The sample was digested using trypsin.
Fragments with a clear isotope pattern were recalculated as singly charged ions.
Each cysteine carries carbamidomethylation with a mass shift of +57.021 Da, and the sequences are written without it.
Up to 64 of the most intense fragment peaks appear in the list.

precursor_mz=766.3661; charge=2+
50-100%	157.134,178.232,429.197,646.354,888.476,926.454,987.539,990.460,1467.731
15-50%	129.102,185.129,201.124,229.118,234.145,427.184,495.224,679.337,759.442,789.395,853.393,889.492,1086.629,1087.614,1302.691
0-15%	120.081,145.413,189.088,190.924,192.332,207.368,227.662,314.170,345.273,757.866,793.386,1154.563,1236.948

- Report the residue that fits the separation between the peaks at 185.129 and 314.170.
  Observed 129.041, residue mass 129.043, matched to glutamate (E).

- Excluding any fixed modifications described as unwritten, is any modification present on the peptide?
  Yes (oxidation on M11).

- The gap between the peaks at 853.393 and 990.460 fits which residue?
  Observed difference: 137.067. Matching residue: histidine (H). Residue mass: 137.059.

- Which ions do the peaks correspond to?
  y_2 +SK	234.145
y_4 +NM(+15.99)	495.224
y_7 +NLM	853.393
y_8 +H	990.460
b_2 +AI	185.129
b_3 +E	314.170
b_4 +D	429.197
b_6 +IH	679.337
b_7 +N	793.386
y_1-H2O	129.102
y_7-CH4SO	789.395
y_8-CH4SO	926.454
y_10-CH4SO	1154.563
a_2	157.134

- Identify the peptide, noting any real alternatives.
  AIEDIHNLMNM(+15.99)SK
Probability: 0.90
Other possibilities: AIEDIHNLM(+15.99)NMSK, probability 0.10
The doubt is over which residue is modified.

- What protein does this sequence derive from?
  Eukaryotic translation initiation factor 3 subunit A (LOC118274470, A0A9R0DT39, Spodoptera frugiperda), residues 254 to 266 (not unique: other genes encoding it, 2).